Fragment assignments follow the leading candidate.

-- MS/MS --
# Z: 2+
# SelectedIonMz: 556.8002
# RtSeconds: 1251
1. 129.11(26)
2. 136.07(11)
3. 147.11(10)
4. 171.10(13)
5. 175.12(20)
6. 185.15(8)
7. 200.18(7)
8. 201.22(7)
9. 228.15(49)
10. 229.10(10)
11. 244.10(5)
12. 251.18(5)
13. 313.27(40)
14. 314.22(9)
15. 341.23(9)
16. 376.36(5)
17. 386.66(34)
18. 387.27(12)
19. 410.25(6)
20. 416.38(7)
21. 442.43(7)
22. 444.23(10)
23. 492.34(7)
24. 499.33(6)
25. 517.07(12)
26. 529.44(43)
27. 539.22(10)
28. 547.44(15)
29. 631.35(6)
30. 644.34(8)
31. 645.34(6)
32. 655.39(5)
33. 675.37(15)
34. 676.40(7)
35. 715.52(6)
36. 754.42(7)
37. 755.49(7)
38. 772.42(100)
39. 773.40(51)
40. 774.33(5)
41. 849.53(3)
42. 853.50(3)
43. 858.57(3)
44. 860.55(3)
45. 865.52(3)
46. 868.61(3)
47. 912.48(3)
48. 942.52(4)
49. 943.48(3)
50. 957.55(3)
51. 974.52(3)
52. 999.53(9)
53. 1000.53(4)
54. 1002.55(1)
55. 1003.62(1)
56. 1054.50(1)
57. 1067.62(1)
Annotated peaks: 147.11 (y1 +K), 376.36 (y3 +TQ), 675.37 (y6 +PDS), 772.42 (y7 +P), 386.66 (y7^2), 942.52 (y9 +GL), 999.53 (y10 +G), 171.10 (b2 +LG), 228.15 (b3 +G), 341.23 (b4 +L), 129.11 (y1-H2O), 754.42 (y7-H2O), 200.18 (a3), 313.27 (a4), 410.25 (a5), 676.40 (y6 M+1), 773.40 (y7 M+1), 943.48 (y9 M+1), 1000.53 (y10 M+1)
Best candidate: LGGLPPDSTQK
ID confidence: near certain
Molecular formula: C48H81N13O17 | Intensity explained: 59% | Backbone bonds with an ion: 7 of 10 | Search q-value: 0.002 | Species: Mus musculus | Residues whose order the peaks leave open: P6-S8, T9-Q10

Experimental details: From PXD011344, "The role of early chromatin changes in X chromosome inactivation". The sample derives from Mus musculus. The sample: strain: TX1072 female embryonic stem cell line or derived clone; material: embryonic stem cell nuclear extract; extract: anti-FLAG immunoprecipitation, on-bead digest. Digestion: trypsin. The mass spectrometer used was Orbitrap Fusion, with HCD as the fragmentation method. Low-resolution MS/MS; allow 0.5 m/z on fragment masses.